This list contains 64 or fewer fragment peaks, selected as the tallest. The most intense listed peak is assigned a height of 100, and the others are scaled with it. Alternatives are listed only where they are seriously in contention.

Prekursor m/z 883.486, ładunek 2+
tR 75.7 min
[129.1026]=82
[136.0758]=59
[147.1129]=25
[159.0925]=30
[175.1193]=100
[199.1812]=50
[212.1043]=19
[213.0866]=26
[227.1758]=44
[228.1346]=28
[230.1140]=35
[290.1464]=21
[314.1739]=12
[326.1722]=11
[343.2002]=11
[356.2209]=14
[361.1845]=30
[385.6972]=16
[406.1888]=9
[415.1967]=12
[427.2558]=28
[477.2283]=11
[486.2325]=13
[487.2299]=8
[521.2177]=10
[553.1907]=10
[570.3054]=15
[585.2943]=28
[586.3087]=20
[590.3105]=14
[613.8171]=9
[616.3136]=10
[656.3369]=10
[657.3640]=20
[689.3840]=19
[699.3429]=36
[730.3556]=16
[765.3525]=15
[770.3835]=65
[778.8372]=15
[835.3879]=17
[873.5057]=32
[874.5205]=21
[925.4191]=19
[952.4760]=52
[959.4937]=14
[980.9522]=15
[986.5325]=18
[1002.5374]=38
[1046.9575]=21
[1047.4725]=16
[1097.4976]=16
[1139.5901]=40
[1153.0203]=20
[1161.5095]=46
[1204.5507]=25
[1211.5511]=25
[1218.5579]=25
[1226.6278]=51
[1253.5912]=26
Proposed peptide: LIEALSHEAIVLAACGR 99%
PTMs: none; Calculated monoisotopic mass: 1764.9556 Da; Matched intensity: 31%; Protein: Protein RCC2 (Rcc2, Q8BK67); Protein positions: 193-209; Organism: Mus musculus; Observed mass: 1764.957 Da
Explained peaks: y1 175.1193 | y4 406.1888 | y5 477.2283 | y6 590.3105 | y7 689.3840 | y9 873.5057 | y10 1002.5374 | y11 1139.5901 | y11(2+) 570.3054 | y12 1226.6278 | y12(2+) 613.8171 | b2 227.1758 | b3 356.2209 | b4 427.2558 | a2 199.1812 | IEA internal 314.1739

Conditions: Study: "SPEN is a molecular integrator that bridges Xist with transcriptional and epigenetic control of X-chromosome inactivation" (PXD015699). Taxon: Mus musculus. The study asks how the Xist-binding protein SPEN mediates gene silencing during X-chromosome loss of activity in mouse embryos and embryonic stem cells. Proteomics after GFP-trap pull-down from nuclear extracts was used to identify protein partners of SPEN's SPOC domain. Recorded for this sample: material: nuclear extract; extract: GFP-trap immunoprecipitate. enzyme=trypsin. Fragmentation was carried out by HCD, with Q Exactive HF-X as the instrument.